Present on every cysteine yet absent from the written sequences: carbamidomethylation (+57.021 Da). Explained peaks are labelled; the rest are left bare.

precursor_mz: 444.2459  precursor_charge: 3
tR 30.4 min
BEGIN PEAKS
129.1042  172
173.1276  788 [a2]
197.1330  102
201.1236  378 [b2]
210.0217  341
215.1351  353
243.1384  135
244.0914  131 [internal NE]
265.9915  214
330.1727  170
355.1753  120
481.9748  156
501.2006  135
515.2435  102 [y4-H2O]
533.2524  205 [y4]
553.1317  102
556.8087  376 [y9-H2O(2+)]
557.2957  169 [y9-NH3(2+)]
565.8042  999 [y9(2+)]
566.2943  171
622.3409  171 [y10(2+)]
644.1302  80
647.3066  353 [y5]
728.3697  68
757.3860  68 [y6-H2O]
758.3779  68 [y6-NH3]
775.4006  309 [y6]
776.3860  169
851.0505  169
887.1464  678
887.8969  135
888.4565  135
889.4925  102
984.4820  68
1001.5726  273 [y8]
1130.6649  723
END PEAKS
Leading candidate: SLELLKNEQEK
Posterior probability: 0.99
Chemical formula: C57H99N15O21; Monoisotopic mass: 1329.7140 Da; Intensity explained: 49%; Cleavages seen: 6 of 10; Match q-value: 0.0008; Observed mass: 1329.716 Da

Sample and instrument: Peptides were produced with trypsin as the protease.